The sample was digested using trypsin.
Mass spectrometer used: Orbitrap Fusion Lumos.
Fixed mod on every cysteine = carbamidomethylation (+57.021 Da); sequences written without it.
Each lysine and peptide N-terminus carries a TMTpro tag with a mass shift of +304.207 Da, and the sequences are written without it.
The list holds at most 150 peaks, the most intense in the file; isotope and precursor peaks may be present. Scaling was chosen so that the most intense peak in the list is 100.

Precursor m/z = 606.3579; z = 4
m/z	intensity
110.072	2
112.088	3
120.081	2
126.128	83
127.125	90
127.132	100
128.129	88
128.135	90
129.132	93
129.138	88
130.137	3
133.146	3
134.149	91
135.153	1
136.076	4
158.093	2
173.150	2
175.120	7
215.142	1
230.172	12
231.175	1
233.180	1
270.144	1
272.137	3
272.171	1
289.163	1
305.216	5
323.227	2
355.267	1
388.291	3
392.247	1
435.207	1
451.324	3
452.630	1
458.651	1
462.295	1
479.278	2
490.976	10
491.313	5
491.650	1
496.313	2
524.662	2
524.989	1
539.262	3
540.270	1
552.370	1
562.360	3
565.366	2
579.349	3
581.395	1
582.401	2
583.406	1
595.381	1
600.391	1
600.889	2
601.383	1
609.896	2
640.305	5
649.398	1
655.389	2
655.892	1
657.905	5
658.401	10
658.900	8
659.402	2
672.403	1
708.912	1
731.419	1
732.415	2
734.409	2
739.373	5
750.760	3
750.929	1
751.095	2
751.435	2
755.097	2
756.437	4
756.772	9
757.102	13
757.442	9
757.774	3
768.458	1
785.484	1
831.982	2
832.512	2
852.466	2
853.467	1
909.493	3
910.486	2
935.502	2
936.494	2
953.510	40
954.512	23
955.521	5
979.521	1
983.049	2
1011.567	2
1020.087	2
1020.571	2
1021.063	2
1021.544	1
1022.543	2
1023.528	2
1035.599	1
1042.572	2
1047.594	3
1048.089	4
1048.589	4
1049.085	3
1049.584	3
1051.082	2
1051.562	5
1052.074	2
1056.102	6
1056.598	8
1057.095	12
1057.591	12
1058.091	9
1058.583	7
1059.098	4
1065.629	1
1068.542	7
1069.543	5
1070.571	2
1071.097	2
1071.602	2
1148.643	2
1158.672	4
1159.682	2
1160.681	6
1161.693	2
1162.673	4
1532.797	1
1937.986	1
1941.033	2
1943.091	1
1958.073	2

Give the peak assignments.
127.13,reporter
129.13,reporter
134.15,reporter
127.13,reporter
128.14,reporter
128.13,reporter
129.14,reporter
126.13,reporter
953.51,y8
954.51,y8 M+1
175.12,y1
305.22,tag ion
739.37,y6
955.52,y8 M+2
640.31,y5
136.08,immonium Y
133.15,reporter
112.09,immonium R-NH3
539.26,y4
130.14,reporter
272.14,y2-NH3
936.49,y8-NH3
852.47,y7
935.50,y8-H2O
158.09,y1-NH3
853.47,y7 M+1
462.30,b3 2+
452.63,b4 3+
289.16,y2
135.15,reporter
435.21,y3-NH3
540.27,y4 M+1

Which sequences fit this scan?
#1 KGEKNTIVTSYNR - 90%

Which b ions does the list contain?
b3 and b4.

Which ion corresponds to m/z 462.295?
The peak at m/z 462.295 is b3 2+: the first 3 residues (KGE), charge 2+.